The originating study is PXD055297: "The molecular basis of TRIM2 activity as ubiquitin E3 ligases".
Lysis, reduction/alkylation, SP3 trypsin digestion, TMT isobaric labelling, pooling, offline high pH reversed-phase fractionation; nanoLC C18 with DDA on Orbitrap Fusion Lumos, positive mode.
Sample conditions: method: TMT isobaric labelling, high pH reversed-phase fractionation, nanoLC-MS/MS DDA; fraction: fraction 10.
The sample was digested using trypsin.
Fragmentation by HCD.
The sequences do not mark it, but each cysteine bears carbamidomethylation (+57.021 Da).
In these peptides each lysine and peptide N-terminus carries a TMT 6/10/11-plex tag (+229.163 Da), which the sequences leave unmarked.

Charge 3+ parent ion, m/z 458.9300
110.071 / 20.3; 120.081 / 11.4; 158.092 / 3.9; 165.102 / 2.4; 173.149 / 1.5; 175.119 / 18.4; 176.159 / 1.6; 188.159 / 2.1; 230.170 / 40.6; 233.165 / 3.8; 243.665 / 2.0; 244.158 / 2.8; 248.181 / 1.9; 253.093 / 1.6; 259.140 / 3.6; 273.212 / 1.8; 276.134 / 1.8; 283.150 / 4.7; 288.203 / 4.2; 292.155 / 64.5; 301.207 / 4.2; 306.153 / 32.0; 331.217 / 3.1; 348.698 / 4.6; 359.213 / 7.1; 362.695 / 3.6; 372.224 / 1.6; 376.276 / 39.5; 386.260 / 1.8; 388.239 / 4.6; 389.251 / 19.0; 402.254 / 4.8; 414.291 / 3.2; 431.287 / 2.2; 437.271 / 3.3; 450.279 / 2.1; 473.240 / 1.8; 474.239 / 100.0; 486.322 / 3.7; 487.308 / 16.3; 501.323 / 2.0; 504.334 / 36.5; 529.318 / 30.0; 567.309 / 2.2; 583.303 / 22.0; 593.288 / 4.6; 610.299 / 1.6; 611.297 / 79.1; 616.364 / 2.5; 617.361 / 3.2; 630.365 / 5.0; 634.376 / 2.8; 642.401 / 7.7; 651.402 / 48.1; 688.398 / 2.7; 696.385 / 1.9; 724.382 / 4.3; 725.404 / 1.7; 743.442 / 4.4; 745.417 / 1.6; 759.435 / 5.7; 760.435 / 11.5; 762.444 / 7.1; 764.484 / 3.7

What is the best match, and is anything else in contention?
{"EDHIFQK": "99%"}

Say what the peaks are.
[(474.239, "b(2)"), (611.297, "b(3)"), (651.402, "y(3)"), (230.170, "whole tag"), (376.276, "y(1)"), (504.334, "y(2)"), (306.153, "b(3)²⁺"), (583.303, "a(3)"), (110.071, "immonium H"), (487.308, "y(2)-NH3"), (120.081, "immonium F"), (359.213, "b(1)"), (593.288, "b(3)-H2O"), (724.382, "b(4)"), (764.484, "y(4)"), (486.322, "y(2)-H2O"), (362.695, "b(4)²⁺"), (331.217, "a(1)"), (634.376, "y(3)-NH3"), (244.158, "y(2)-NH3²⁺"), (696.385, "a(4)"), (276.134, "int. FQ"), (253.093, "int. DH")]